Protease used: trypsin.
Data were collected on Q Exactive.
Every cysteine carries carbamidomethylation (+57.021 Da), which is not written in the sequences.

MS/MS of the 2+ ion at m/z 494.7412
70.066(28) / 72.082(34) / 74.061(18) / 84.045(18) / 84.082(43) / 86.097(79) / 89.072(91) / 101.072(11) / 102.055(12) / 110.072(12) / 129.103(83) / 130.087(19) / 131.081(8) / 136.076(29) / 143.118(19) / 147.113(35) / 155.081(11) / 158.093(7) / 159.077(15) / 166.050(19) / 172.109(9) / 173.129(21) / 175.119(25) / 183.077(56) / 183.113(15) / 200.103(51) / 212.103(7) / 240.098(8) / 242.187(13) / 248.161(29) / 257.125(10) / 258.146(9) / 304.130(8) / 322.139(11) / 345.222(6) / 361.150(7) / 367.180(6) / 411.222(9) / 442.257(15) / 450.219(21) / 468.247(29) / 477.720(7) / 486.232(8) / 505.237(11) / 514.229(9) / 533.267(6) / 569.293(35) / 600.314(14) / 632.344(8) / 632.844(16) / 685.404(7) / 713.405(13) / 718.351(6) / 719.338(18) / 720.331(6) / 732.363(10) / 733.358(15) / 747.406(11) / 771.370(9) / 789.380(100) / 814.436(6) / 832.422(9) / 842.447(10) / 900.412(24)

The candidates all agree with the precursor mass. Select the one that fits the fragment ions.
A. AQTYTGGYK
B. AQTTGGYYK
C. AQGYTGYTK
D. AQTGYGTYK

C fits best. The number of matched b and y ions is 3 for A, 3 for B, 9 for C and 5 for D.

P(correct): 99%
Explained peaks: 147.113 y1, 248.161 y2, 411.222 y3, 468.247 y4, 569.293 y5, 732.363 y6, 789.380 y7, 200.103 b2, 257.125 b3, 129.103 y1-H2O, 130.087 y1-NH3, 771.370 y7-H2O, 900.412 y8-NH3, 450.219 y8-H2O++, 183.077 b2-NH3, 240.098 b3-NH3, 172.109 a2, 486.232 p-NH3++, 304.130 internal GYT-H2O, 322.139 internal GYT, 74.061 imm(T), 84.045 imm(Q-NH3), 84.082 imm(K-NH3), 101.072 imm(Q), 136.076 imm(Y)